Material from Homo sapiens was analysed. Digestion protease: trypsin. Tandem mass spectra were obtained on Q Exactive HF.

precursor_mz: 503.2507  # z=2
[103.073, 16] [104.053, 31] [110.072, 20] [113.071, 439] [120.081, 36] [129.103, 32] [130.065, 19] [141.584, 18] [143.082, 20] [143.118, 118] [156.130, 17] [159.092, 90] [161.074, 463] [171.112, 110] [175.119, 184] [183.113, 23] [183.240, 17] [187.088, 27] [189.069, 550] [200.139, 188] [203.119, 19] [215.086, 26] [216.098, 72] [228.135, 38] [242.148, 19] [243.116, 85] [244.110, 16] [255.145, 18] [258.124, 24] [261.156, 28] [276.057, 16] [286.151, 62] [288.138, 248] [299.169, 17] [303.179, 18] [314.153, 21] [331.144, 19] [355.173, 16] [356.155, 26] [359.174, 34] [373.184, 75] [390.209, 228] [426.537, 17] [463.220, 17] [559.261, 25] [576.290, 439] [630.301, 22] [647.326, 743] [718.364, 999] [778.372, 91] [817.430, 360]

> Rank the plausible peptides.
GMVAAWSQR (confidence 0.99)

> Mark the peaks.
| m/z | ion |
|---|---|
| 104.053 | Imm-M |
| 143.082 | internal AA |
| 143.118 | internal VA-CO |
| 159.092 | Imm-W |
| 161.074 | a2 |
| 171.112 | internal VA |
| 175.119 | y1 |
| 189.069 | b2 |
| 216.098 | internal SQ |
| 242.148 | internal VAA |
| 258.124 | internal AW |
| 286.151 | y2-NH3 |
| 288.138 | b3 |
| 303.179 | y2 |
| 359.174 | b4 |
| 373.184 | y3-NH3 |
| 390.209 | y3 |
| 559.261 | y4-NH3 |
| 576.290 | y4 |
| 630.301 | y5-NH3 |
| 647.326 | y5 |
| 718.364 | y6 |
| 817.430 | y7 |

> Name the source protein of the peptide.
Ribosyldihydronicotinamide dehydrogenase [quinone] (NQO2, P16083), residues 203 to 211.

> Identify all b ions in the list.
b2, b3 and b4.